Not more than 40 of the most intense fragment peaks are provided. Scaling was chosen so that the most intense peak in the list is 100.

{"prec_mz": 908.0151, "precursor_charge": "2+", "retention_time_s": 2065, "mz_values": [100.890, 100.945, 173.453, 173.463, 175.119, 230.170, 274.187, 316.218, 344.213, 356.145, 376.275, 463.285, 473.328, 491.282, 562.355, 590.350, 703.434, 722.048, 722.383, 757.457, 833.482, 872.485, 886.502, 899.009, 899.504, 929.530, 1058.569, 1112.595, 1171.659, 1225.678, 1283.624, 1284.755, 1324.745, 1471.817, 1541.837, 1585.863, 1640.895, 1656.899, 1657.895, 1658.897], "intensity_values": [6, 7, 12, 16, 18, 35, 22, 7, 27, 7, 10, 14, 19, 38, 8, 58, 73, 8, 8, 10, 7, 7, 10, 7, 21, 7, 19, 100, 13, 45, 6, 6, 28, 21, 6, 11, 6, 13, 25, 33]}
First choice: [TMT6plex]-NFVLPEEIIQEVR
Est. probability: 0.99
Modified residues: a TMT 6/10/11-plex tag on the N-terminus
Elemental formula: C80[13C]4H136N19[15N]O24
Theoretical neutral mass: 1814.0141 Da
Precursor mass error: +0.9 ppm
Bond coverage: 9 of 12
Protein match: MRG/MORF4L-binding protein (MRGBP, Q9NV56)
Protein positions: 104-116
Taxon: Homo sapiens
Measured neutral mass: 1814.016 Da
Stretches of unproven order: P5-E6, I9-E11
Fragment ions: y1 (175.119); tag ion (230.170); y2 (274.187); a1 (316.218); b1 (344.213); int PEE (356.145); a2 (463.285); b2 (491.282); a3 (562.355); b3 (590.350); b4 (703.434); y6 (757.457); y7 (886.502); parent-H2O++ (899.009); parent-NH3++ (899.504); b6 (929.530); b7 (1058.569); y9 (1112.595); b8 (1171.659); y10 (1225.678); y11 (1324.745); y12 (1471.817); b11 (1541.837)

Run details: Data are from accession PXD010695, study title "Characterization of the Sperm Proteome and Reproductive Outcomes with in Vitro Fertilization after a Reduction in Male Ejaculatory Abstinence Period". Material from Homo sapiens was analysed. Conditions of this sample: material: sperm from semen; clinical group: normal. The protease used was trypsin. The spectra come from Orbitrap Fusion, and fragmentation was by HCD.